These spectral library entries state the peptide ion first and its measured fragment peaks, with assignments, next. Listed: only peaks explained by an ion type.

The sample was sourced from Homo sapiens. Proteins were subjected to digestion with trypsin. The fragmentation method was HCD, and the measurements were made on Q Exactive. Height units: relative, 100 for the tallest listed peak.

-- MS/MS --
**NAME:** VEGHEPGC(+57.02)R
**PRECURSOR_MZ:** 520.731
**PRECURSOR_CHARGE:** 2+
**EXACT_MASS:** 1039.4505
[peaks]
72.08 ... 27 (Imm-V)
102.06 ... 4 (Imm-E)
110.07 ... 25 (Imm-H)
167.09 ... 13 (int. GH-28)
175.12 ... 13 (y1)
195.09 ... 20 (int. GH)
201.12 ... 18 (a2)
229.12 ... 8 (b2)
267.11 ... 9 (int. HE)
306.12 ... 10 (int. EGH-18)
324.13 ... 20 (int. EGH)
378.17 ... 13 (y6^2+)
395.21 ... 12 (a4)
406.68 ... 14 (y7^2+)
423.20 ... 8 (b4)
453.18 ... 6 (int. EGHE)
462.19 ... 6 (y8-18^2+)
471.20 ... 10 (y8^2+)
472.20 ... 11 (y4-17)
489.23 ... 100 (y4)
552.24 ... 7 (b5)
600.25 ... 7 (y5-18)
618.27 ... 28 (y5)
812.35 ... 14 (y7)
Assignment confidence: confident

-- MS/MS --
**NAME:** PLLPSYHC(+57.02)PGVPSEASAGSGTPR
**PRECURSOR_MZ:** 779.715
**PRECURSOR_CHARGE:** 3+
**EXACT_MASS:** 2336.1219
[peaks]
183.15 ... 54 (a2)
185.09 ... 9 (int. PS)
211.14 ... 75 (b2)
255.14 ... 6 (y2-17)
296.13 ... 8 (int. PSE-18)
298.10 ... 7 (int. HC(+57.02))
314.13 ... 9 (int. PSE)
324.23 ... 21 (b3)
385.17 ... 7 (int. PSEA)
485.22 ... 9 (int. PSYH)
517.27 ... 6 (y5)
558.77 ... 16 (y12^2+)
561.78 ... 5 (b10^2+)
574.29 ... 23 (y6)
732.37 ... 30 (y8)
803.40 ... 23 (y9)
808.44 ... 5 (b7)
932.45 ... 15 (y10)
968.46 ... 11 (b8)
1007.46 ... 15 (y20^2+)
1019.47 ... 22 (y11)
1098.52 ... 7 (y12-18)
1099.51 ... 5 (y12-17)
1116.53 ... 100 (y12)
1122.53 ... 7 (b10)
1193.62 ... 9 (a11)
1221.61 ... 26 (b11)
1369.67 ... 39 (y15)
Assignment confidence: confident